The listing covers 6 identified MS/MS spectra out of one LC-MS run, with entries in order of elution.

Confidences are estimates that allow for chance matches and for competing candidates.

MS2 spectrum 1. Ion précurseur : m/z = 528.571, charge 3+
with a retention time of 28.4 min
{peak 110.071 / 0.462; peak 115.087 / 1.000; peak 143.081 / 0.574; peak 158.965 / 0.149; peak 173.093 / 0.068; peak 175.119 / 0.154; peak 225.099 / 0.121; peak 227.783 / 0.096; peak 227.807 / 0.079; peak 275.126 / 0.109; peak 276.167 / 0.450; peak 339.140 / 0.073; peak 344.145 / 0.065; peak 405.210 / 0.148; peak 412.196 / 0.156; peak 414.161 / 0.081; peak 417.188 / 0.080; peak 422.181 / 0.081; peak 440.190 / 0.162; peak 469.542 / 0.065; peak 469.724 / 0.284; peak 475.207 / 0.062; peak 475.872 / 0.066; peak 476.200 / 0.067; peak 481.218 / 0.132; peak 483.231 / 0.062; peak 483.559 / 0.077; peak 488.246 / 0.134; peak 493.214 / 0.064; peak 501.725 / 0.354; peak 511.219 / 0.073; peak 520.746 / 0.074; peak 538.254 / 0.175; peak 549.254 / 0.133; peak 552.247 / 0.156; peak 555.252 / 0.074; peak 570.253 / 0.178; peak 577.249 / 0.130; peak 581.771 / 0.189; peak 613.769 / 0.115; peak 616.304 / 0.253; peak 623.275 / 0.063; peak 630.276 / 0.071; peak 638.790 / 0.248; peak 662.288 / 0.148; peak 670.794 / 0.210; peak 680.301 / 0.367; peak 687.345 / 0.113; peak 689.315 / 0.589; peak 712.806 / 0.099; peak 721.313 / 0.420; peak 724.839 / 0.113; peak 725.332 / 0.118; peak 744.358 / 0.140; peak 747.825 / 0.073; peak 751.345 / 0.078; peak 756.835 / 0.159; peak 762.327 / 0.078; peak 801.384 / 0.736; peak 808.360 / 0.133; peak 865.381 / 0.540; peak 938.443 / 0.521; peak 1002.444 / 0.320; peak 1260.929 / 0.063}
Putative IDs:
#1 AATNSHHGGAGAM(+15.99)ETR (high)
Chemical formula: C61H98N24O24S; Bond coverage: 15 of 15; Protein's organism: Mus musculus; Neutral mass: 1582.691 Da
Peak labels:
mz,ion
175.119,y1+
276.167,y2+
405.210,y3+
552.247,y4+
623.275,y5+
680.301,y6+
751.345,y7+
808.360,y8+
865.381,y9+
1002.444,y10+
501.725,y10++
570.253,y11++
613.769,y12++
670.794,y13++
721.313,y14++
756.835,y15++
143.081,b2+
417.188,b9++
481.218,b11++
488.246,y4-CH4SO+
616.304,y6-CH4SO+
662.288,y6-H2O+
687.345,y7-CH4SO+
801.384,y9-CH4SO+
938.443,y10-CH4SO+
469.724,y10-CH4SO++
493.214,y10-NH3++
538.254,y11-CH4SO++
581.771,y12-CH4SO++
638.790,y13-CH4SO++
689.315,y14-CH4SO++
712.806,y14-NH3++
724.839,y15-CH4SO++
747.825,y15-H2O++
115.087,a2+
173.093,AT internal
225.099,SH internal
275.126,HH internal
339.140,NSH internal
440.190,TNSH internal
476.200,NSHH internal
110.071,H immonium

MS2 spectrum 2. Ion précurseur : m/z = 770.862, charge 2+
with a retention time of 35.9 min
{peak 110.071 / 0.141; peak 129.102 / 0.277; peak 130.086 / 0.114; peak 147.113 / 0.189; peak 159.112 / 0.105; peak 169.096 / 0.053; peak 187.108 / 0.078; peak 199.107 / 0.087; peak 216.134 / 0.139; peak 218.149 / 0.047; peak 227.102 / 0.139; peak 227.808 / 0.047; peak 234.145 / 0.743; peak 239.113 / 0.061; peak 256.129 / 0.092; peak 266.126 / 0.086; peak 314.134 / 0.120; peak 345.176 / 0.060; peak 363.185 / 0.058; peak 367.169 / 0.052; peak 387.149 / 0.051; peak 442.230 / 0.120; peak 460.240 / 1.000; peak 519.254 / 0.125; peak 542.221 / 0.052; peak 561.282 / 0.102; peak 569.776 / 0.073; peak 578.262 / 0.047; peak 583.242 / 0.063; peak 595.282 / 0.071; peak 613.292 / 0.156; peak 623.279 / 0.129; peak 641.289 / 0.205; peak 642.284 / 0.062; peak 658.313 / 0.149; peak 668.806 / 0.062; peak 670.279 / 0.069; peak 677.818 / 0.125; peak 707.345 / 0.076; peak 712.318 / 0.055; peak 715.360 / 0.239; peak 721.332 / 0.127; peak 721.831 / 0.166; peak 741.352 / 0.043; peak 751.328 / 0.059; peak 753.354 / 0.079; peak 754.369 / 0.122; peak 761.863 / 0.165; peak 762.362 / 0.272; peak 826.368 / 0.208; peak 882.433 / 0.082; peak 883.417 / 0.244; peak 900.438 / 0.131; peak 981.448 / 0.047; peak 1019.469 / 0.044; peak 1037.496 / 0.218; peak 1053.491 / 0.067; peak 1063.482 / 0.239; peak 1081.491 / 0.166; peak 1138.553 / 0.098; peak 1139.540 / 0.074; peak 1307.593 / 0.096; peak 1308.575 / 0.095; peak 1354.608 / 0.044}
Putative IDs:
#1 VSSETHQGPGTPESK (high)
Chemical formula: C63H101N19O26; Bond coverage: 11 of 14; Protein's organism: Mus musculus; Neutral mass: 1539.709 Da
Peak labels:
mz,ion
147.113,y1+
234.145,y2+
363.185,y3+
460.240,y4+
561.282,y5+
715.360,y7+
900.438,y9+
1037.496,y10+
519.254,y10++
1138.553,y11+
569.776,y11++
1354.608,y13+
677.818,y13++
721.332,y14++
187.108,b2+
641.289,b6+
826.368,b8+
1081.491,b11+
1307.593,b13+
129.102,y1-H2O+
130.086,y1-NH3+
216.134,y2-H2O+
345.176,y3-H2O+
442.230,y4-H2O+
754.369,y8-H2O+
882.433,y9-H2O+
883.417,y9-NH3+
668.806,y13-H2O++
712.318,y14-H2O++
169.096,b2-H2O+
256.129,b3-H2O+
623.279,b6-H2O+
751.328,b7-H2O+
1063.482,b11-H2O+
159.112,a2+
613.292,a6+
1053.491,a11+
761.863,precursor-H2O++
762.362,precursor-NH3++
199.107,TP internal
227.102,PE internal
239.113,TH internal
266.126,HQ internal
314.134,PES internal
367.169,THQ internal
110.071,H immonium
721.831,y14++ isotope

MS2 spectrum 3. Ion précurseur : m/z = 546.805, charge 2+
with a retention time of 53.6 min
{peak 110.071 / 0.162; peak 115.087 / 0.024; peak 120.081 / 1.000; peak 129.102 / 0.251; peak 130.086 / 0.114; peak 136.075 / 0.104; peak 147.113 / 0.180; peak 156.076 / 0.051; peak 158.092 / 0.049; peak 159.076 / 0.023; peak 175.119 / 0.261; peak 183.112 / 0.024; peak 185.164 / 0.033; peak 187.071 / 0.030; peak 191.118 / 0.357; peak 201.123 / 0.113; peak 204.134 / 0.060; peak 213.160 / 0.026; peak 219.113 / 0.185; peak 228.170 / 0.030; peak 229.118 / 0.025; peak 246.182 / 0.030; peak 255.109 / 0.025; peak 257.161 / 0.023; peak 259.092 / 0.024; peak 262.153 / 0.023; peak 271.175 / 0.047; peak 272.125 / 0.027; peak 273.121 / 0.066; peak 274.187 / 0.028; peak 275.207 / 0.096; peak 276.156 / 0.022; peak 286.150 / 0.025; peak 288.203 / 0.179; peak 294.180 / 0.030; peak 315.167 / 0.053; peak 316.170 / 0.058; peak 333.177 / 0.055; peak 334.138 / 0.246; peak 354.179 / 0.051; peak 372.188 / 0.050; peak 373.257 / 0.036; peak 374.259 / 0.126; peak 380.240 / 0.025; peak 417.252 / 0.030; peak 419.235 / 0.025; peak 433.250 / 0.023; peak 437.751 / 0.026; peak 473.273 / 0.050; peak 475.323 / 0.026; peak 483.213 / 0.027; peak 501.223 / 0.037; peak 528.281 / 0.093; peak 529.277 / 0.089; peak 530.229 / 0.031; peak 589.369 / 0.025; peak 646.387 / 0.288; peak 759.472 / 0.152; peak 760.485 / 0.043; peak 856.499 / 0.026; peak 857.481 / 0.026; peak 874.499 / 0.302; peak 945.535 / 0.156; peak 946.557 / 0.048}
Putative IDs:
#1 FADIGNTVKK (high)
Chemical formula: C49H81N13O15; Bond coverage: 8 of 9; Protein's organism: Mus musculus; Neutral mass: 1091.595 Da
Peak labels:
mz,ion
147.113,y1+
275.207,y2+
475.323,y4+
589.369,y5+
646.387,y6+
759.472,y7+
380.240,y7++
874.499,y8+
437.751,y8++
945.535,y9+
473.273,y9++
219.113,b2+
334.138,b3+
129.102,y1-H2O+
130.086,y1-NH3+
191.118,a2+
159.076,AD-CO internal
183.112,TV-H2O internal
187.071,AD internal
201.123,TV internal
228.170,VK internal
229.118,DI internal
255.109,GNT-H2O internal
273.121,GNT internal
315.167,NTV internal
372.188,GNTV internal
120.081,F immonium

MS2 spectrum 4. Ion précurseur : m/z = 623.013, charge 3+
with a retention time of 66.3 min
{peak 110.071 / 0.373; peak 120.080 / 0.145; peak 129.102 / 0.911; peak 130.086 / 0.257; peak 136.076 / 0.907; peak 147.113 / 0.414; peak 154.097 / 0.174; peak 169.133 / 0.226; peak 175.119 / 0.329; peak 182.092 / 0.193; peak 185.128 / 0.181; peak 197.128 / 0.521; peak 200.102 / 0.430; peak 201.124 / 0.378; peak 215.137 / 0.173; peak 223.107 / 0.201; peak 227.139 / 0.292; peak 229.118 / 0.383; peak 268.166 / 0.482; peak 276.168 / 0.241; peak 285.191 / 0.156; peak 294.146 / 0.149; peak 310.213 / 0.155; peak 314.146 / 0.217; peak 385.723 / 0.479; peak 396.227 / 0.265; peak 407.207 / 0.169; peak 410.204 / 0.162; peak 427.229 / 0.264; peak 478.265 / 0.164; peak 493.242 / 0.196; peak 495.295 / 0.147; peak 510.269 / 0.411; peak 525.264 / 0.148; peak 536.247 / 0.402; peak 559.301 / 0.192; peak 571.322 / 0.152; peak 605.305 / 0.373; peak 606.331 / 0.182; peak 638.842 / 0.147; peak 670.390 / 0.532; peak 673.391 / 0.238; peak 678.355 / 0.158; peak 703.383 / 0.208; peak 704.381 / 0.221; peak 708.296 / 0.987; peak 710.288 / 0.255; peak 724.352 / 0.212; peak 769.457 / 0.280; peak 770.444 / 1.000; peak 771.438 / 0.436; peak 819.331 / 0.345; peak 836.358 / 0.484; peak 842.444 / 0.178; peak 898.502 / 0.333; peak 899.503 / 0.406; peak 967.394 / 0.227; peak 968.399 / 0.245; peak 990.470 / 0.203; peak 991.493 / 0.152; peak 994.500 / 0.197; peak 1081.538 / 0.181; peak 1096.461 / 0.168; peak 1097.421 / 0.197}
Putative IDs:
#1 KKVDNADLAAAPGLEQVK (fairly high)
Chemical formula: C81H139N23O27; Bond coverage: 6 of 17; Neutral mass: 1866.017 Da
Peak labels:
mz,ion
147.113,y1+
673.391,y6+
770.444,y7+
385.723,y7++
606.331,y12++
129.102,b2++
478.265,b9++
130.086,y1-NH3+
Apparently also in the isolation window: KIQGGSVVEMQGDEMTR, charge 3, m/z 622.30; its peaks: y1+ 175.119, y2+ 276.168, y3+ 407.207, y4+ 536.247, b6+ 571.322, b7+ 670.390, y6+ 708.296, b8+ 769.457, y7+ 836.358, b9+ 898.502, y8+ 967.394

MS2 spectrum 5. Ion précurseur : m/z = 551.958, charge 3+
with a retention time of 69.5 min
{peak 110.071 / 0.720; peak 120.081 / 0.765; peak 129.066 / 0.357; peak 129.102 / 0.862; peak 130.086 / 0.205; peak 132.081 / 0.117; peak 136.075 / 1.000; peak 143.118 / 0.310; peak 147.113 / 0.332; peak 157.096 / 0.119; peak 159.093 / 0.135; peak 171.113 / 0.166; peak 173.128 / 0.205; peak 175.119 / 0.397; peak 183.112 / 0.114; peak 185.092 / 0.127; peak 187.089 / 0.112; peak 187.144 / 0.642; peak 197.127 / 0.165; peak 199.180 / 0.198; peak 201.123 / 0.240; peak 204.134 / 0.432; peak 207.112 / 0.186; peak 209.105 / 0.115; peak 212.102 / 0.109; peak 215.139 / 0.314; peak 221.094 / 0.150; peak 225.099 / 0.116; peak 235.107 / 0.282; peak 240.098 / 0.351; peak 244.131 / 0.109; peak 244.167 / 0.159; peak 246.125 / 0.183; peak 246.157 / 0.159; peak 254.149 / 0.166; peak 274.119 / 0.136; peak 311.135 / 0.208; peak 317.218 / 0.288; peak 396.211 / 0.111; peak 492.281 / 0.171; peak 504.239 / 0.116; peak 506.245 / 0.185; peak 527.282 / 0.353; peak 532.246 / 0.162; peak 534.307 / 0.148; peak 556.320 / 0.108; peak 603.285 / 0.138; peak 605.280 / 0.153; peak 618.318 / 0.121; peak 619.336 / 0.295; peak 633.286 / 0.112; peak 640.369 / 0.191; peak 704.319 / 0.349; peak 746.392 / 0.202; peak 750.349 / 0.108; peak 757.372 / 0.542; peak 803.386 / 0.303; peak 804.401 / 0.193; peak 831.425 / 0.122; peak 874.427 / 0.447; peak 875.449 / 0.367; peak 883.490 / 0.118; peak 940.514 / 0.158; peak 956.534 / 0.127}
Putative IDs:
#1 TLSDPPSPLPHGPPNK (fairly high)
Chemical formula: C74H116N20O23; Bond coverage: 5 of 15; Protein's organism: Mus musculus; Neutral mass: 1652.852 Da
Peak labels:
mz,ion
147.113,y1+
746.392,y7+
956.534,y9+
619.336,y12++
215.139,b2+
129.102,y1-H2O+
130.086,y1-NH3+
244.131,y2-NH3+
197.127,b2-H2O+
187.144,a2+
110.071,H immonium

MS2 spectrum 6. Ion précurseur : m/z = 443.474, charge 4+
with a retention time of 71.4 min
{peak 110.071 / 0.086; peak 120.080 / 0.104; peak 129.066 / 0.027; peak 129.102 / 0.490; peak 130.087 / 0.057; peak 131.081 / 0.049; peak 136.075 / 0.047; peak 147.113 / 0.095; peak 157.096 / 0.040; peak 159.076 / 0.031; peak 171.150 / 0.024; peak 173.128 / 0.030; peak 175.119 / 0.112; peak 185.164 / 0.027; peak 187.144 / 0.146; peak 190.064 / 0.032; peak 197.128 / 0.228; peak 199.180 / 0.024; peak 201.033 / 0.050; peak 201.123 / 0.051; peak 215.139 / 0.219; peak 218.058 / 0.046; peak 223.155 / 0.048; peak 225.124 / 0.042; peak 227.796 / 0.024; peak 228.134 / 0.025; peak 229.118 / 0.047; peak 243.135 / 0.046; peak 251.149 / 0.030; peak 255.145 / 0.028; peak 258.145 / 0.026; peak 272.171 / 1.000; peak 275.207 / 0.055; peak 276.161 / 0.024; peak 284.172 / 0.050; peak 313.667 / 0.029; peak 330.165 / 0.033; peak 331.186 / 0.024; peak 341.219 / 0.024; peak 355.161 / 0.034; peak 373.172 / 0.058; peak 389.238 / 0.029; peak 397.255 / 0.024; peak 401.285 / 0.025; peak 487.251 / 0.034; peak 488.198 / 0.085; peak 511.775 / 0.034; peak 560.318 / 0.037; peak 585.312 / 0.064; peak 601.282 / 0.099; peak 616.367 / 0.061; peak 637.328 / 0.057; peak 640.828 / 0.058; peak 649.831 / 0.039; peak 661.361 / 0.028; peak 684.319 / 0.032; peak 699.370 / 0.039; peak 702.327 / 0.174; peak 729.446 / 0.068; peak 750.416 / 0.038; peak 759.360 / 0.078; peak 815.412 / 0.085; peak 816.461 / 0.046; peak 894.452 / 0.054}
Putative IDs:
#1 GC(+57.02)GVVEFKDEEFVKK (fairly high)
Chemical formula: C79H123N19O25S; Bond coverage: 8 of 14; Protein's organism: Mus musculus; Neutral mass: 1769.867 Da
Peak labels:
mz,ion
147.113,y1+
275.207,y2+
894.452,y7+
511.775,y8++
585.312,y9++
649.831,y10++
699.370,y11++
218.058,b2+
129.102,y1-H2O+
130.087,y1-NH3+
640.828,y10-H2O++
190.064,a2+
120.080,F immonium

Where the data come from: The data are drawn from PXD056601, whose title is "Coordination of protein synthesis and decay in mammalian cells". Origin (species): Mus musculus. The proteins were cleaved with trypsin. Fragmentation by HCD; spectra measured on Orbitrap Exploris 480.